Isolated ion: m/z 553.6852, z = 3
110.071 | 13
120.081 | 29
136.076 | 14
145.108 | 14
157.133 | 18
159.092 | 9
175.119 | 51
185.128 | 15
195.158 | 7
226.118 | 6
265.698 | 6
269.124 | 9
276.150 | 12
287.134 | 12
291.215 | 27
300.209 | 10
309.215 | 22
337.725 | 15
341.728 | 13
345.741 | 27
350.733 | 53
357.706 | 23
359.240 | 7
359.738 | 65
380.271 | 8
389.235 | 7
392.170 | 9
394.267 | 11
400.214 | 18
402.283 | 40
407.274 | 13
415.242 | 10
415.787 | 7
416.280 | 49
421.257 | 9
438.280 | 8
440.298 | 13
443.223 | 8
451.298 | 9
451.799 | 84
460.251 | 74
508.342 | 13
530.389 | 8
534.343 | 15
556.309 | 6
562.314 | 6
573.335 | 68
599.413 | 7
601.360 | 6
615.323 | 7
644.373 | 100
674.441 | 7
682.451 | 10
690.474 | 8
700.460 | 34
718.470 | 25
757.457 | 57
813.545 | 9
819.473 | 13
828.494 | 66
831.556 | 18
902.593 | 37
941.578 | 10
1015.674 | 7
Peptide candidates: {"(+144.10)-K(+144.10)LSTIALALGVER": "99%"}
PTMs: an iTRAQ 4-plex tag on the N-terminus and an iTRAQ 4-plex tag on K1
Explained intensity: 69%
Order not fixed by the main ion series: K1-L2, G10-E12
Assigned peaks: 145.108 cleaved tag, 157.133 internal-IA-CO, 175.119 y1, 185.128 internal-IA, 265.698 b2++, 287.134 y2-NH3, 300.209 b3-H2O++, 309.215 b3++, 350.733 b4-H2O++, 359.738 b4++, 407.274 b5-H2O++, 416.280 b5++, 443.223 y4-NH3, 451.799 b6++, 460.251 y4, 508.342 b7++, 530.389 b2, 556.309 y5-NH3, 573.335 y5, 599.413 b3-H2O, 644.373 y6, 690.474 a4, 700.460 b4-H2O, 718.470 b4, 757.457 y7, 813.545 b5-H2O, 828.494 y8, 831.556 b5, 902.593 b6, 941.578 y9, 1015.674 b7

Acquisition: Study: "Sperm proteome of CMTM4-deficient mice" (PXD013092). Sample from Mus musculus. Experimental condition: material: sperm; itraq mix: Cmtm4 knockout and wild type. The digestion used trypsin. Tandem mass spectra were obtained on Q Exactive.